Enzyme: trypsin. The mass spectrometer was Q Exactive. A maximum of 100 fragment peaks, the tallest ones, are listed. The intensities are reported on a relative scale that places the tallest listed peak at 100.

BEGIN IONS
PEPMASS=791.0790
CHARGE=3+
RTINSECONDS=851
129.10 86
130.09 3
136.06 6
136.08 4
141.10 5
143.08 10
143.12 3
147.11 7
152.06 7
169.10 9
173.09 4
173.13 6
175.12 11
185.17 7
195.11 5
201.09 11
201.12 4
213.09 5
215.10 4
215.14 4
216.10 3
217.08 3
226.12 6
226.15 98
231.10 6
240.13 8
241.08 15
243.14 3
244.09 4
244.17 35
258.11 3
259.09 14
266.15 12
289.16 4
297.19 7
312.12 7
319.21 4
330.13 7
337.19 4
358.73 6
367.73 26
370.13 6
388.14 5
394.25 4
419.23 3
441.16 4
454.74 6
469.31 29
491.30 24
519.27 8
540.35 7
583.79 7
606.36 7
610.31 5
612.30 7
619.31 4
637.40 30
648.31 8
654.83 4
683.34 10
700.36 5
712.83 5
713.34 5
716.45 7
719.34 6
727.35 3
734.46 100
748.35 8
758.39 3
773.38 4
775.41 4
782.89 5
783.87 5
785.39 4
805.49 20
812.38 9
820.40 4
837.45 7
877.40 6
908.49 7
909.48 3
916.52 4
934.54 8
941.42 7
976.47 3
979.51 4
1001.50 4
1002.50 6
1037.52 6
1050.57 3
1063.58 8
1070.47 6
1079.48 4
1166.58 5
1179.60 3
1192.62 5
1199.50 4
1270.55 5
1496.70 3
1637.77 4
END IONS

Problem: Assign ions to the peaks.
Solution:
y1 147.11
y2 244.17
y4 469.31
y5 540.35
y6 637.40
y6++ 319.21
y7 734.46
y7++ 367.73
y8 805.49
y9 934.54
y10 1063.58
y11 1192.62
y18++ 1002.50
b2 143.08
b3 240.13
b6++ 297.19
b11 1179.60
b12++ 654.83
b13++ 719.34
b14++ 783.87
b15 1637.77
y1-H2O 129.10
y1-NH3 130.09
y2-H2O 226.15
y9-H2O 916.52
p-NH3+++ 785.39
internal APP 266.15
internal EEA-H2O 312.12
internal EEA 330.13
internal APPA 337.19
internal EEE-H2O 370.13
internal EEE 388.14
internal APKP 394.25
internal PPAPK 491.30
internal PKQEE 612.30
internal PKQEEA 683.34

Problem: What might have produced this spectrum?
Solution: AAPKPKQEEAEEEEAPPAPKPK
Certainty: 0.99
Runners-up: n/a

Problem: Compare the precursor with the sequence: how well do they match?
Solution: Against the calculated m/z of 791.0762, the error is +3.6 ppm.